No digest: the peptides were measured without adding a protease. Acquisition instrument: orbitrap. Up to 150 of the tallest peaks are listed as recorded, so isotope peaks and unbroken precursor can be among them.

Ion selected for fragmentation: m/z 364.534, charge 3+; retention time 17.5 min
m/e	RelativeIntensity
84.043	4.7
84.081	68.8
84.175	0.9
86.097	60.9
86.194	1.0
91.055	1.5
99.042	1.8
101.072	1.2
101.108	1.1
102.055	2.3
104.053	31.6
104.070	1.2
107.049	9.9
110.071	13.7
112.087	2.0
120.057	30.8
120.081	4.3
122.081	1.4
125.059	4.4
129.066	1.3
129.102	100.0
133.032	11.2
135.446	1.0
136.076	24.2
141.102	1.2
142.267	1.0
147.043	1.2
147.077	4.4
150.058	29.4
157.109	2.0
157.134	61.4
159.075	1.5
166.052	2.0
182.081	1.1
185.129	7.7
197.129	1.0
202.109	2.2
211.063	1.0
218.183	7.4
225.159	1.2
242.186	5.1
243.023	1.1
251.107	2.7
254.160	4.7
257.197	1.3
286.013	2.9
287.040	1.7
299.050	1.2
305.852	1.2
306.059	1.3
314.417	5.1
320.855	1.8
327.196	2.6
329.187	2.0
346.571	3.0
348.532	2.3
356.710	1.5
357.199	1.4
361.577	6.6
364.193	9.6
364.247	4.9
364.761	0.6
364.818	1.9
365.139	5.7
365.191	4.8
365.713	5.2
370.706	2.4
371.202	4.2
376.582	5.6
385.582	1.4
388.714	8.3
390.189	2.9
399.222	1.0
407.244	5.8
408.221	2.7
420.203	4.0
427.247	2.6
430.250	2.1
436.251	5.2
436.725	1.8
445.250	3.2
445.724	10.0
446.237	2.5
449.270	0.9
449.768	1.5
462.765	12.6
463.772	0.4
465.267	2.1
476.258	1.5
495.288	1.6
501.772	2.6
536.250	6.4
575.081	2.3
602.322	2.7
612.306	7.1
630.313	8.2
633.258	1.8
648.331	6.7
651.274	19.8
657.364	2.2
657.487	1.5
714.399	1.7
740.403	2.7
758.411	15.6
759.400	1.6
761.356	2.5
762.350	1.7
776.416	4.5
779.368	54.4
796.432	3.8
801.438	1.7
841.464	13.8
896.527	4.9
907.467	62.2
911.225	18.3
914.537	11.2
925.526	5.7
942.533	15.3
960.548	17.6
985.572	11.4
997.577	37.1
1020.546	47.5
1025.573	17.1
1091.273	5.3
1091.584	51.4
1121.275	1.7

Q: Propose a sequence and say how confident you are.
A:
* ALKKDRETM [99%]

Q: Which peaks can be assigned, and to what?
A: 84.081 -> K-NH3 immonium, 907.467 -> y7, 157.134 -> a2, 86.097 -> L/I immonium, 779.368 -> y6, 1091.584 -> parent, 1020.546 -> y8, 104.053 -> M immonium, 150.058 -> y1, 651.274 -> y5, 942.533 -> b8, 462.765 -> b8-H2O 2+, 914.537 -> a8, 445.724 -> y7-NH3 2+, 185.129 -> b2, 536.250 -> y4, 242.186 -> int LK, 84.043 -> E-H2O immonium, 390.189 -> y6 2+, 251.107 -> y2, 501.772 -> y8-H2O 2+, 761.356 -> y6-H2O, 102.055 -> E immonium, 112.087 -> R-NH3 immonium, 633.258 -> y5-H2O, 762.350 -> y6-NH3, 257.197 -> int KK, 101.108 -> K immonium

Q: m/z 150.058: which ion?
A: The peak at m/z 150.058 is assigned to y1, which represents the last residue (M), charge 1+.

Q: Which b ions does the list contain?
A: b2 and b8.

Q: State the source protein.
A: Heterogeneous nuclear ribonucleoprotein H (HNRNPH1, P31943), residues 70 to 78 (other genes whose proteins hold it: 1).